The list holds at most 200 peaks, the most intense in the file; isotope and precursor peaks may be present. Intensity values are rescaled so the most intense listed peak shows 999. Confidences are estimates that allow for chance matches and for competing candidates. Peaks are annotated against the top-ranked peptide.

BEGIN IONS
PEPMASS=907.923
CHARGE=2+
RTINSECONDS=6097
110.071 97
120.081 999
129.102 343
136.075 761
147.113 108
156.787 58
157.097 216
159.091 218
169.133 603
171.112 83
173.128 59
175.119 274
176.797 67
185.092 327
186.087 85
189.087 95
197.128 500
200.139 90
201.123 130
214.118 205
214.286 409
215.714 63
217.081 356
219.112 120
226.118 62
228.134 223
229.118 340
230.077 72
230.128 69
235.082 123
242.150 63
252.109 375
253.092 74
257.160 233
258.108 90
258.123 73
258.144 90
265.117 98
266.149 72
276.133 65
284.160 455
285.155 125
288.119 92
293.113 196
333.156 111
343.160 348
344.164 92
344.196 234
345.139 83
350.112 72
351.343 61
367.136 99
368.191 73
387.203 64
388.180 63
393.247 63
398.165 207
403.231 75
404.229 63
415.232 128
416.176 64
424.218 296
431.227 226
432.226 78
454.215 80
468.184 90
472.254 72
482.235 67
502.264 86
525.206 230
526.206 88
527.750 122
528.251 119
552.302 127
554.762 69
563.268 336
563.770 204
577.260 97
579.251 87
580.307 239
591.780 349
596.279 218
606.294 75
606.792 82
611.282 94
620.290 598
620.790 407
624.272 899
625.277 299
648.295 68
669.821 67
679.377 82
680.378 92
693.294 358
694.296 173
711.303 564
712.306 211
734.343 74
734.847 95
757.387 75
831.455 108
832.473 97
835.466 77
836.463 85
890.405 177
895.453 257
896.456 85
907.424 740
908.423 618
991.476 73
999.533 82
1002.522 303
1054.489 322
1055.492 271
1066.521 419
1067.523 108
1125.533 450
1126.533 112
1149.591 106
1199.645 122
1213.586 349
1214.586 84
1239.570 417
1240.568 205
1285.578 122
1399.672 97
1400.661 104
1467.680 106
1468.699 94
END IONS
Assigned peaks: imm(F) at 120.081; y_1-H2O at 129.102; imm(Y) at 136.075; y_1 at 147.113; imm(W) at 159.091; a_2 at 189.087; b_2 at 217.081; internal EAG at 258.108; y_2-H2O at 258.144; b_3 at 288.119; internal PM[Oxidation]V at 344.164; b_4 at 345.139; a_5 at 388.180; b_5-H2O at 398.165; b_5 at 416.176; y_4 at 552.302; y_7-CH4SO at 831.455; y_7 at 895.453; y_7 13C at 896.456; y_9-CH4SO at 1002.522; y_9 at 1066.521; y_9 13C at 1067.523; y_10-CH4SO at 1149.591; y_10 at 1213.586; y_10 13C at 1214.586; y_11 at 1399.672
Putative peptide: SEAGAWFGNPM[Oxidation]VYLEK
Chance of being right: 99%
Alternatives: none
Monoisotopic mass: 1813.8345 Da; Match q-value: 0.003

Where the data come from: Digestion was done with trypsin. Data were collected on Q Exactive HF.